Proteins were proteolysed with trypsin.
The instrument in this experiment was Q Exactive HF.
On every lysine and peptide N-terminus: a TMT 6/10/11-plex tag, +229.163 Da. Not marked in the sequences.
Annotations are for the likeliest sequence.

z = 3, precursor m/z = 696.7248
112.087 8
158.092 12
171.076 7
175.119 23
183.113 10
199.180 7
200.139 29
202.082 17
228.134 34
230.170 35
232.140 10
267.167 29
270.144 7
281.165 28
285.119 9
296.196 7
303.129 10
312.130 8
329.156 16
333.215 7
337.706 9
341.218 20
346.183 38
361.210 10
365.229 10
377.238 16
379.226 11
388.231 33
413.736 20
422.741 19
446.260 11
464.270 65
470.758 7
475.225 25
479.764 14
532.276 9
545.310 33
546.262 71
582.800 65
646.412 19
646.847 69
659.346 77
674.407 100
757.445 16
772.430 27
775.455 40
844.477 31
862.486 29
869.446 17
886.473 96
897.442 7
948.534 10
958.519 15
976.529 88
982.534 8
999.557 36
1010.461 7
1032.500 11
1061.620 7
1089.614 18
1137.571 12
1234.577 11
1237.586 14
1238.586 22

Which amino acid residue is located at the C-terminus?
Arginine (R).

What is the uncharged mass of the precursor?
2087.153 Da = 3 × (m/z − 1.00728).

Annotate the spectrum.
mz,ion
175.119,y1
232.140,y2
346.183,y3
475.225,y4
546.262,y5
659.346,y6
772.430,y7
886.473,y8
999.557,y9
377.238,b1
464.270,b2
674.407,b4
775.455,b5
862.486,b6
976.529,b7
1089.614,b8
158.092,y1-NH3
329.156,y3-NH3
869.446,y8-NH3
982.534,y9-NH3
446.260,b2-H2O
757.445,b5-H2O
844.477,b6-H2O
958.519,b7-H2O
646.412,a4
948.534,a7
1061.620,a8
200.139,int(NL-CO)
202.082,int(SN)
228.134,int(NL)
285.119,int(TSN-H2O)
303.129,int(TSN)
341.218,int(NLI)
112.087,imm(R-NH3)
230.170,intact tag

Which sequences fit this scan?
FSPLTSNLINLLAENGR
Match confidence: very strong, 99%

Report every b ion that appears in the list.
b1, b2, b4, b5, b6, b7 and b8.

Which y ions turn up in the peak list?
y1, y2, y3, y4, y5, y6, y7, y8 and y9.

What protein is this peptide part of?
ATP synthase peripheral stalk subunit OSCP, mitochondrial (ATP5PO, A0A9L0SXV8), residues 115 to 131.